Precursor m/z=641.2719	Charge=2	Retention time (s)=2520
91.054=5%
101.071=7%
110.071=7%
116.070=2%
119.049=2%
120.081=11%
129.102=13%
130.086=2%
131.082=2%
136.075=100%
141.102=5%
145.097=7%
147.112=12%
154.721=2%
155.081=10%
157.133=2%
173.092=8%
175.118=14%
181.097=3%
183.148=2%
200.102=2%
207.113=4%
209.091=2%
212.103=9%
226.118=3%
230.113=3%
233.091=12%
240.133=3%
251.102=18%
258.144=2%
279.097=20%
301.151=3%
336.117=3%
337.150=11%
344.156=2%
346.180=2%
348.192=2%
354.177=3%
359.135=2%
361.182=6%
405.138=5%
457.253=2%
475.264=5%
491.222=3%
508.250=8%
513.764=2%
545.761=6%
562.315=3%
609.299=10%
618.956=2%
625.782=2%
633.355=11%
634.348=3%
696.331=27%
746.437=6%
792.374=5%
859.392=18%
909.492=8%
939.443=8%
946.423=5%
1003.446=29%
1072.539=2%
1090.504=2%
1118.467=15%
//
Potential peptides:
  YDGSYSTFGER | near certain
PTMs: none | Chemical formula: C56H76N14O21 | Calculated monoisotopic mass: 1280.5309 Da | Precursor error: -1.3 ppm | Explained intensity: 57% | Bonds covered: 9 of 10 | Protein match: Alpha-2-macroglobulin (A2M, P01023) | Protein's organism: Homo sapiens | Measured neutral mass: 1280.529 Da | Order taken from the database: G9-E10
Identified fragments: 175.118: y(1); 361.182: y(3); 508.250: y(4); 609.299: y(5); 696.331: y(6); 859.392: y(7); 946.423: y(8); 1003.446: y(9); 1118.467: y(10); 279.097: b(2); 336.117: b(3); 344.156: y(3)-NH3; 491.222: y(4)-NH3; 405.138: b(4)-H2O; 251.102: a(2); 120.081: immonium F; 136.075: immonium Y

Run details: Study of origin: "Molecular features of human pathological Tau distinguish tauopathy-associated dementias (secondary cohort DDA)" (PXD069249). The analysed material came from Homo sapiens. Sample details: material: brain tissue, Brodmann area 39; extract: sarkosyl-insoluble fraction; clinical group: progressive supranuclear palsy. Digestion protease: trypsin. Fragmentation by HCD; spectra measured on Q Exactive HF.